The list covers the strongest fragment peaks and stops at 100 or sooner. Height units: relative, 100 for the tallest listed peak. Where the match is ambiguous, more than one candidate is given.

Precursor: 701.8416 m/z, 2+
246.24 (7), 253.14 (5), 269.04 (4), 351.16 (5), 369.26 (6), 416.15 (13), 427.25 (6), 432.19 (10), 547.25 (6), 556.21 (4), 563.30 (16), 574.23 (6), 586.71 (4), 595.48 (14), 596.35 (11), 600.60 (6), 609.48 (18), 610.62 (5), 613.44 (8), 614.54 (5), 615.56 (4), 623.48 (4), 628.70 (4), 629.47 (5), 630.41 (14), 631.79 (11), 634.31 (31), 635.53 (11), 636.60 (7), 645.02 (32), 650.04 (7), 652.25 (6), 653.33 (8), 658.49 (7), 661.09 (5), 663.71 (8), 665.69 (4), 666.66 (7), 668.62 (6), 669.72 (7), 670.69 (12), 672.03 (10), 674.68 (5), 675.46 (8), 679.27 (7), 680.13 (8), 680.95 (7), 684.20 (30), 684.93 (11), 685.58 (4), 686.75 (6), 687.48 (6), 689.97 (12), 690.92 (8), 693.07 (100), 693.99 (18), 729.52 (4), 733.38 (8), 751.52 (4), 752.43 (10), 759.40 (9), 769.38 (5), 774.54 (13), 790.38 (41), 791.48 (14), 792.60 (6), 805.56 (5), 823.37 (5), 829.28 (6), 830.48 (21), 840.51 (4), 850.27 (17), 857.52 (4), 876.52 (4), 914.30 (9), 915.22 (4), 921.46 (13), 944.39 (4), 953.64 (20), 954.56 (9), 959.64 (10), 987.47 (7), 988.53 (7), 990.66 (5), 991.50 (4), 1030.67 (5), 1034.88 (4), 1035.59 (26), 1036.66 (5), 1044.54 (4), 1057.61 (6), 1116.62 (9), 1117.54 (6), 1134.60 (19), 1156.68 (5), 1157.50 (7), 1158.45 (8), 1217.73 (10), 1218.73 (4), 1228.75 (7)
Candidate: [+57.0215]-GATYYGVAM[+15.9949]GLAR, probability 65%
Peak labels: 246.24 = y2, 269.04 = b3-H2O, 416.15 = y4, 432.19 = b4-H2O, 563.30 = y5, 609.48 = y11++, 613.44 = b5, 634.31 = y6, 645.02 = y12++, 652.25 = b6-H2O, 693.07 = precursor-H2O++, 733.38 = y7, 769.38 = b7, 790.38 = y8, 791.48 = y8 M+1, 840.51 = b8, 953.64 = y9, 954.56 = y9 M+1, 987.47 = b9, 1044.54 = b10, 1116.62 = y10, 1117.54 = y10 M+1, 1157.50 = b11, 1217.73 = y11, 1218.73 = y11 M+1, 1228.75 = b12

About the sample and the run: Sample source (organism): Staphylococcus aureus subsp. aureus str. Newman. Conditions of this sample: strain: Newman; material: cells; medium: chemically defined medium without methionine; treatment: methionine addition after methionine deprivation; dose: 10 mM methionine; time: 60 min after methionine addition; method: Orbitrap Elite, label-free. The peptides result from digestion with trypsin. Fragmented by CID. The fragment scans are low resolution (about ±0.5 m/z).